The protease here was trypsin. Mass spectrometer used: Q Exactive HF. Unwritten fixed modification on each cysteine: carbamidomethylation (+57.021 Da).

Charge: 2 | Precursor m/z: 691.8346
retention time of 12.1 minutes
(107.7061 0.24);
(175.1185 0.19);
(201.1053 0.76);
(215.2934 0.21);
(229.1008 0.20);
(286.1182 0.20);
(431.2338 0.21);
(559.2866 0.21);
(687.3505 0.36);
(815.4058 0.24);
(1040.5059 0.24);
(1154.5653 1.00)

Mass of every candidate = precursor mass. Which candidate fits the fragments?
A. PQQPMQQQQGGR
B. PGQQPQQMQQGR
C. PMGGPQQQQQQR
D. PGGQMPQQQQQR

The answer is C. Matched fragment ions of the b and y series: 1 for A, 1 for B, 9 for C and 5 for D.

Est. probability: 99%
Peak annotations: y1 at 175.12, a2 at 201.11, b2 at 229.10, b3 at 286.12, y3 at 431.23, y4 at 559.29, y5 at 687.35, y6 at 815.41, y8 at 1040.51, y10 at 1154.57